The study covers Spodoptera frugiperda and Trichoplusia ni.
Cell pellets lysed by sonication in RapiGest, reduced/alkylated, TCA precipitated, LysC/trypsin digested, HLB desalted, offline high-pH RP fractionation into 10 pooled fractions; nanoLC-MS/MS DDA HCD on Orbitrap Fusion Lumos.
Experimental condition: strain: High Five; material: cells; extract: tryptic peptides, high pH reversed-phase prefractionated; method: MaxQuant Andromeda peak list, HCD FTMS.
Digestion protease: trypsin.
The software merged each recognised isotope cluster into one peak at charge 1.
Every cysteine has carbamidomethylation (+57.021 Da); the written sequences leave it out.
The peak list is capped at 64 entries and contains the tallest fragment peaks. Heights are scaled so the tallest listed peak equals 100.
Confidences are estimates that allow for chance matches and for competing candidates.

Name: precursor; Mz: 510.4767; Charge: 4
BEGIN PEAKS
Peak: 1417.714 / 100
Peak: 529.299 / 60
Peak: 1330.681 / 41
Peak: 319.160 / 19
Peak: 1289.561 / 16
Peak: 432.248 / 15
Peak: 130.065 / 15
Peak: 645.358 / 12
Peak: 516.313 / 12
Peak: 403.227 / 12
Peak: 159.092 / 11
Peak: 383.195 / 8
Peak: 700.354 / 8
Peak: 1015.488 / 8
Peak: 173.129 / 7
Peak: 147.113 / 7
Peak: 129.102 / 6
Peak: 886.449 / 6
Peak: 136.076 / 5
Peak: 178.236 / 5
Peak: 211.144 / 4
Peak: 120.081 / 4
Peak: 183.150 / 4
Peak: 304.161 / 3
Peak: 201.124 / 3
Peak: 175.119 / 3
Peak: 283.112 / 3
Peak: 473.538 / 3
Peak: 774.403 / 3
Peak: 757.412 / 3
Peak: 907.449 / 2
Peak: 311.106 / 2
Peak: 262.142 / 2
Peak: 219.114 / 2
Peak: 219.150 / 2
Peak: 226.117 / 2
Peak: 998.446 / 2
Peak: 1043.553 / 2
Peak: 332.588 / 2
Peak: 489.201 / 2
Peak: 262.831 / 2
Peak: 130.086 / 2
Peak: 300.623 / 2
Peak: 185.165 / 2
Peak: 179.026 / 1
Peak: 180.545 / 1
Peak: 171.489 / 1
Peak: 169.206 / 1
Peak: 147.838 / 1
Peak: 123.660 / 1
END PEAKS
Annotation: 147.113 y1 +K | 262.142 y2 +D | 319.160 y3 +G | 432.248 y4 +L | 529.299 y5 +P | 311.106 b2 +M[+15.9949]Y | 129.102 y1-H2O | 130.086 y1-NH3 | 283.112 a2 | 383.195 internal PLGD | 136.076 Imm-Y | 159.092 Imm-W
Proposed sequence: M[+15.9949]YDEHPKYDWEPLGDK (90%)
Modifications: oxidation on M1; Formula: C92H127N21O30S; Theoretical neutral mass: 2037.8778 Da; Mass error: -0.1 ppm; Bond coverage: 6 of 15; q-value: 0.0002; Protein: Sorting nexin (LOC113508528, A0A7E5X2K8); Stretches of unproven order: M1-Y2, D3-E11